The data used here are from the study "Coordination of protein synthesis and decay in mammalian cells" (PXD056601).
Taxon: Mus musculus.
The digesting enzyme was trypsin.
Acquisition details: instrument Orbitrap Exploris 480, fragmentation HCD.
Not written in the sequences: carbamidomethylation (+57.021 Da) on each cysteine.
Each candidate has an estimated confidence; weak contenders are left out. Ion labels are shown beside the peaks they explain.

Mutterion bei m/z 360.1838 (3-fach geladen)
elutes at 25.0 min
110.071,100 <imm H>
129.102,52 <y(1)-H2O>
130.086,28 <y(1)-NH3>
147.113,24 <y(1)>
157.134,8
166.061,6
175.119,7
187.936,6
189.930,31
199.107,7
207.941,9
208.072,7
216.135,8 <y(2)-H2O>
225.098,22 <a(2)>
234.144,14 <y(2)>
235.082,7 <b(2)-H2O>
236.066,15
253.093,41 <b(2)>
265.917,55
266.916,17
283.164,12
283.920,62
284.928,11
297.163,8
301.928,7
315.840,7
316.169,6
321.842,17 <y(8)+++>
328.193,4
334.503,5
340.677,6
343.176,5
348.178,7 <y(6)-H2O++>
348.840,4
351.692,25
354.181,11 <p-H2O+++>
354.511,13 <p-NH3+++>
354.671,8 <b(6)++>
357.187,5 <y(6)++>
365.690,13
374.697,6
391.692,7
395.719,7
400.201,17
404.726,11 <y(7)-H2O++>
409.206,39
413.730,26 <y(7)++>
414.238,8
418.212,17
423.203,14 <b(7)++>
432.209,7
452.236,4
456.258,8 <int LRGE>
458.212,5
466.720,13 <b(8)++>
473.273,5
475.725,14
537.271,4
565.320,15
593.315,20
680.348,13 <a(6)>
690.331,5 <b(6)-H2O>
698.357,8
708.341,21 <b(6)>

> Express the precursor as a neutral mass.
(m/z − 1.00728) × 3 = 1077.530 Da.

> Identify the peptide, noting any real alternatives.
DHLRGEHSK - very high